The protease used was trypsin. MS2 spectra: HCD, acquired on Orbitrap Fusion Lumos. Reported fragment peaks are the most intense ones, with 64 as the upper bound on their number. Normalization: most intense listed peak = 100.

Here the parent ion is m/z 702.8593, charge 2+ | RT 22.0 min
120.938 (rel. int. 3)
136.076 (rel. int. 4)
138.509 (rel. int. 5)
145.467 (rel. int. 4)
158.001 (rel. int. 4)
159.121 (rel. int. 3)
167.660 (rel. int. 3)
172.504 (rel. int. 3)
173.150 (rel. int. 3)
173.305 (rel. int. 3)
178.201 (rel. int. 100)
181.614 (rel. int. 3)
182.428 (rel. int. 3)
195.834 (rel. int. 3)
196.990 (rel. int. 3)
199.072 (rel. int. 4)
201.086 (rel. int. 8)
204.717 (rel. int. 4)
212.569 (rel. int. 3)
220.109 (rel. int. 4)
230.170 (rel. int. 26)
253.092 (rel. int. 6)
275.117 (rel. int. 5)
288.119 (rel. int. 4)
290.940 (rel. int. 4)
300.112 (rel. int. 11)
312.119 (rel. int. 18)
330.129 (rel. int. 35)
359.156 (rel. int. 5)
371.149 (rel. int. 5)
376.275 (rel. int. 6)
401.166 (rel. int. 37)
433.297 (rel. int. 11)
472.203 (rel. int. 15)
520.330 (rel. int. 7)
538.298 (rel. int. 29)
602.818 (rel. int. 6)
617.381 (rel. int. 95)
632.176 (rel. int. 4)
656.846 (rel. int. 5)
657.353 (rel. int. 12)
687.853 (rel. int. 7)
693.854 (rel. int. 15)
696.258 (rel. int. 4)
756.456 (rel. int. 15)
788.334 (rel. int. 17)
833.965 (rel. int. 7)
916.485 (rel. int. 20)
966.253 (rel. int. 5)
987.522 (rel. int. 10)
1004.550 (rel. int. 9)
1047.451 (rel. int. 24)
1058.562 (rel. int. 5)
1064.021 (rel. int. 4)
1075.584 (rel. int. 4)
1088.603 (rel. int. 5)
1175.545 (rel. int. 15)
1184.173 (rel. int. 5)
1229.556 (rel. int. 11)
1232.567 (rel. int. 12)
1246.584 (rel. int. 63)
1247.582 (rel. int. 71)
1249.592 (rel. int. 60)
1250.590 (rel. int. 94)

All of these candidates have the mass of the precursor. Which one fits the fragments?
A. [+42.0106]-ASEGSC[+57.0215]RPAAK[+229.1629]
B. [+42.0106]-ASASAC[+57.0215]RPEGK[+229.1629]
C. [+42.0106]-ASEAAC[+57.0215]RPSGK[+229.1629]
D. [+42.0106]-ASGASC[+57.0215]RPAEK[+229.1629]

The peptide is [+42.0106]-ASEAAC[+57.0215]RPSGK[+229.1629] (C). Matched ions (b and y): 6 for A, 5 for B, 13 for C and 3 for D.

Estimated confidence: 0.99
Peak annotations: {"y4": 617.38, "b4": 401.17, "b3": 330.13, "y8++": 538.30, "whole tag": 230.17, "y6-NH3": 916.49, "b3-H2O": 312.12, "b7": 788.33, "y5-NH3": 756.46, "prec-H2O++": 693.85, "b5": 472.20, "y2": 433.30, "y7-NH3": 987.52, "y7": 1004.55, "b2": 201.09, "y3": 520.33, "y1": 376.28, "y9++": 602.82, "y8-NH3": 1058.56, "internal-SEAA": 359.16, "internal-SEA": 288.12, "y8": 1075.58}